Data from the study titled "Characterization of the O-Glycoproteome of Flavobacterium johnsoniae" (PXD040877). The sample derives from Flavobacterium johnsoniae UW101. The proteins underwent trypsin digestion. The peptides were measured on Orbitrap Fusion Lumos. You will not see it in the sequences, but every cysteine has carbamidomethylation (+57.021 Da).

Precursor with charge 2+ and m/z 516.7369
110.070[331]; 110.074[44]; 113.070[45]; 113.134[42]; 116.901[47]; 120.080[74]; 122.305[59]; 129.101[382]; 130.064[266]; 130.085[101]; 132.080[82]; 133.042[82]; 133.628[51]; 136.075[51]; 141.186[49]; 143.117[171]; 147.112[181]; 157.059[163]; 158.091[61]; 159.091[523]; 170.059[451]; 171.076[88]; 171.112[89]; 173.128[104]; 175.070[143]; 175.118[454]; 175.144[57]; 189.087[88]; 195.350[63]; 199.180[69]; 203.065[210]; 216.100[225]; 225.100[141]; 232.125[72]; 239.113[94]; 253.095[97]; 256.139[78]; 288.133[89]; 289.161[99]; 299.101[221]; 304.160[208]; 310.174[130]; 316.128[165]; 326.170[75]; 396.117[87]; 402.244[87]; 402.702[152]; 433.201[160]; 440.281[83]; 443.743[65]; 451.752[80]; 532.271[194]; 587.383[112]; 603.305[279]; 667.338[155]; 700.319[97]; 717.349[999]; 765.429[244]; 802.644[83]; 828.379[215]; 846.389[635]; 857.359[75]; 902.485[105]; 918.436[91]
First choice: WENAVEER, very strong
Modifications: none | Formula: C44H65N13O16 | Mass error: -7.7 ppm | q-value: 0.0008 | Protein match: Phosphoribosylformylglycinamidine synthase (purL, A5FAQ1) | Position in protein: 301-308 | Residues the ladder does not order: none
Peak identities: 158.09 y1-17, 159.09 Imm-W, 175.12 y1, 288.13 a2, 304.16 y2, 316.13 b2, 433.20 y3, 532.27 y4, 603.31 y5, 700.32 y6-17, 717.35 y6, 828.38 y7-18, 846.39 y7